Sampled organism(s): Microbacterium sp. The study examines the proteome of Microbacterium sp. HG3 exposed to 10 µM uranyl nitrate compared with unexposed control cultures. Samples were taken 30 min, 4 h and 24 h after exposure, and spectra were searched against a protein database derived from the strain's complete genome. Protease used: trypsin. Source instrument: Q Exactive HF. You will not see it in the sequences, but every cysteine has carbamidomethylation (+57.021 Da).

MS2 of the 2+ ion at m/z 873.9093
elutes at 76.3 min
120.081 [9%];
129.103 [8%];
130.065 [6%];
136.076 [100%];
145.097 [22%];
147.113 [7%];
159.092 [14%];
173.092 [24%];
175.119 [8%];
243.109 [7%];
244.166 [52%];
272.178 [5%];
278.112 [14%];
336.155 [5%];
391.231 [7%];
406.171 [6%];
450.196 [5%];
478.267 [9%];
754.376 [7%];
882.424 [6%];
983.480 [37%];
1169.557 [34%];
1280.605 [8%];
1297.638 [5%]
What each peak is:
y1 +K 147.113
y2 +P 244.166
y3 +F 391.231
y4 +S 478.267
y6 +FE 754.376
y7 +Q 882.424
y8 +T 983.480
y9 +W 1169.557
y10 +Q 1297.638
b2 +TA 173.092
b3 +Y 336.155
b4 +N 450.196
y1-H2O 129.103
y10-NH3 1280.605
a2 145.097
NQ internal 243.109
YN internal 278.112
YNQ internal 406.171
imm(F) 120.081
imm(Y) 136.076
imm(W) 159.092
Putative IDs:
#1 TAYNQWTQFESFPK (prob. 99%)
Bond coverage: 11 of 13
Observed mass: 1745.804 Da